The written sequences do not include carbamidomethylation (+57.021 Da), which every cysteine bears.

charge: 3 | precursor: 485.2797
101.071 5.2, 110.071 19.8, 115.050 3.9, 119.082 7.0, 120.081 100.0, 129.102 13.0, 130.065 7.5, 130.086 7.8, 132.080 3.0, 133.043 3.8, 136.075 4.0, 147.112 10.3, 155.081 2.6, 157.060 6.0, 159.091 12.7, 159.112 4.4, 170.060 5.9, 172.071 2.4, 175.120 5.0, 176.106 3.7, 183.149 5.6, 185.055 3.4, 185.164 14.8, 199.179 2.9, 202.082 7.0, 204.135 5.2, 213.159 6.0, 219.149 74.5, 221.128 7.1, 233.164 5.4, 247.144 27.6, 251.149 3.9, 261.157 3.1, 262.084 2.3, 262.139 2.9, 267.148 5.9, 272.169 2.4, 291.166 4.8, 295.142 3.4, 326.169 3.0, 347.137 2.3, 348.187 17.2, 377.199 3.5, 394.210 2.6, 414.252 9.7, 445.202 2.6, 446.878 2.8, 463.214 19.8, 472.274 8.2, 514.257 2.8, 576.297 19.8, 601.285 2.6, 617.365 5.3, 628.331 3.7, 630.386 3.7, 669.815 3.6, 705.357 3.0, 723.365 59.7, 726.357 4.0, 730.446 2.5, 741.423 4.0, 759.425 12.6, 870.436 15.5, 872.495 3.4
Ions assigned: 147.11 y(1), 262.14 y(2), 472.27 y(4), 628.33 b(5), 741.42 b(6), 129.10 y(1)-H2O, 130.09 y(1)-NH3, 101.07 immonium Q
Likeliest peptide: KLEEQIQLPLDK [very likely, 90%]
Elemental formula: C65H112N16O21
Calculated mass: 1452.8188 Da
Precursor mass error: -1.0 ppm
Share of listed intensity explained: 9%
Bond coverage: 5 of 11
Protein: (thale cress) hypothetical protein (At3g07640, A0A384LJJ6)
Protein positions: 35-46
Taxon: Arabidopsis thaliana
Measured neutral mass: 1452.817 Da

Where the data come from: Organism(s): Arabidopsis thaliana. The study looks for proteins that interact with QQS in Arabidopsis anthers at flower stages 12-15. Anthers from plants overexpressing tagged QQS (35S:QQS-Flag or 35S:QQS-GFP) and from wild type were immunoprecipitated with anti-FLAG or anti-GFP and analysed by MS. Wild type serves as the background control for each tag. Protein digestion was performed with trypsin. Which instrument and fragmentation? LTQ and HCD.